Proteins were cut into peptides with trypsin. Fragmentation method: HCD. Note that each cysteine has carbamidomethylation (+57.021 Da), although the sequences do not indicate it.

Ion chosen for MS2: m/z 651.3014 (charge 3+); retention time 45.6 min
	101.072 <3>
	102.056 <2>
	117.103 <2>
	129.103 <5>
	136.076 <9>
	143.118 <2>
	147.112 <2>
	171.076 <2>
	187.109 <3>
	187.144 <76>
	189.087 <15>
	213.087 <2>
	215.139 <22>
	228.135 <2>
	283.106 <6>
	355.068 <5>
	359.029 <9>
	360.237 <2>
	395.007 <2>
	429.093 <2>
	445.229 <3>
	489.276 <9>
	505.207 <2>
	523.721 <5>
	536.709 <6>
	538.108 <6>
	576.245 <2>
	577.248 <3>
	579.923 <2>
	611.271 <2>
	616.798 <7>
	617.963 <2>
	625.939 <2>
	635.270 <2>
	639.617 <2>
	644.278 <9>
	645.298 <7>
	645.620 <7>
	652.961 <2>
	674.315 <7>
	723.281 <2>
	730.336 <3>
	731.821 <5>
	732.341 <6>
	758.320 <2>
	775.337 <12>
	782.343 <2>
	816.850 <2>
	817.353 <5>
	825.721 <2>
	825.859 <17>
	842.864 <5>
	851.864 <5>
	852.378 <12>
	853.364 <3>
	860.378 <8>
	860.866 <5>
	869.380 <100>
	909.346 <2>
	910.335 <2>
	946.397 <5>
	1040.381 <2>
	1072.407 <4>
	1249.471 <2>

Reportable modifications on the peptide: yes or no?
Yes, modified as follows: deamidation on N13.

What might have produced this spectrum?
1) TLSTSDDVEDREN[Deamidated]EKGR, firm

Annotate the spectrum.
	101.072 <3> [unassigned]
	102.056 <2> [imm(E)]
	117.103 <2> [unassigned]
	129.103 <5> [unassigned]
	136.076 <9> [unassigned]
	143.118 <2> [unassigned]
	147.112 <2> [unassigned]
	171.076 <2> [internal ST-H2O]
	187.109 <3> [unassigned]
	187.144 <76> [a2]
	189.087 <15> [internal ST]
	213.087 <2> [unassigned]
	215.139 <22> [b2]
	228.135 <2> [unassigned]
	283.106 <6> [unassigned]
	355.068 <5> [unassigned]
	359.029 <9> [unassigned]
	360.237 <2> [y3]
	395.007 <2> [unassigned]
	429.093 <2> [unassigned]
	445.229 <3> [y7 2+]
	489.276 <9> [y4]
	505.207 <2> [unassigned]
	523.721 <5> [unassigned]
	536.709 <6> [unassigned]
	538.108 <6> [unassigned]
	576.245 <2> [unassigned]
	577.248 <3> [unassigned]
	579.923 <2> [y15 3+]
	611.271 <2> [unassigned]
	616.798 <7> [y10 2+]
	617.963 <2> [unassigned]
	625.939 <2> [unassigned]
	635.270 <2> [unassigned]
	639.617 <2> [unassigned]
	644.278 <9> [unassigned]
	645.298 <7> [precursor-H2O 3+]
	645.620 <7> [precursor-NH3 3+]
	652.961 <2> [unassigned]
	674.315 <7> [y11 2+]
	723.281 <2> [unassigned]
	730.336 <3> [unassigned]
	731.821 <5> [y12 2+]
	732.341 <6> [unassigned]
	758.320 <2> [unassigned]
	775.337 <12> [y13 2+]
	782.343 <2> [unassigned]
	816.850 <2> [y14-H2O 2+]
	817.353 <5> [y14-NH3 2+]
	825.721 <2> [unassigned]
	825.859 <17> [y14 2+]
	842.864 <5> [unassigned]
	851.864 <5> [b15-H2O 2+]
	852.378 <12> [b15-NH3 2+]
	853.364 <3> [unassigned]
	860.378 <8> [y15-H2O 2+]
	860.866 <5> [b15 2+]
	869.380 <100> [y15 2+]
	909.346 <2> [unassigned]
	910.335 <2> [unassigned]
	946.397 <5> [unassigned]
	1040.381 <2> [unassigned]
	1072.407 <4> [unassigned]
	1249.471 <2> [unassigned]